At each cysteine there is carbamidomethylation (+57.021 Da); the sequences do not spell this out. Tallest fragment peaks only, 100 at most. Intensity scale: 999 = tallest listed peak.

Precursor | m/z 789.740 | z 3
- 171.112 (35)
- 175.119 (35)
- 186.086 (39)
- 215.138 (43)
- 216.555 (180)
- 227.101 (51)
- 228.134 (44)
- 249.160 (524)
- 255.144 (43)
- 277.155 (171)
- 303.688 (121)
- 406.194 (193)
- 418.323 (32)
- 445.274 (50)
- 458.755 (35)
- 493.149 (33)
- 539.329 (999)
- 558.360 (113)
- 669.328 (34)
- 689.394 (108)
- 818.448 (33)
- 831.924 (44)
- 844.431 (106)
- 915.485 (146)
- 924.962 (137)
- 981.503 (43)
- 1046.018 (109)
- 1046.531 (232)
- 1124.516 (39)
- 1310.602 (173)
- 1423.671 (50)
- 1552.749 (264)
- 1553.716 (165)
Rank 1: YIEIWNIVLSQFNADPAVPR + a sodium ion in place of a proton (+21.982 Da) (site open) 0.40; else anything else 0.60
Neutral mass: 2366.198 Da
Identified fragments:
175.119 → y1
539.329 → y5
831.924 → y15²⁺
924.962 → y16²⁺
981.503 → y17²⁺
1046.018 → y18²⁺
277.155 → b2
406.194 → b3
255.144 → y2-NH3
249.160 → a2
171.112 → int. AV
186.086 → int. NA
228.134 → int. NI

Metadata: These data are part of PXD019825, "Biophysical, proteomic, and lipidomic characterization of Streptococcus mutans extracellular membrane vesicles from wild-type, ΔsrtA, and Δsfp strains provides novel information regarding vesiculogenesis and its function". Taxon: Streptococcus mutans serotype C. Experimental condition: material: cytoplasmic membrane; medium: Terleckyj defined medium; genotype: wild type. Proteolysis was carried out with trypsin. Instrument of acquisition: Q Exactive HF.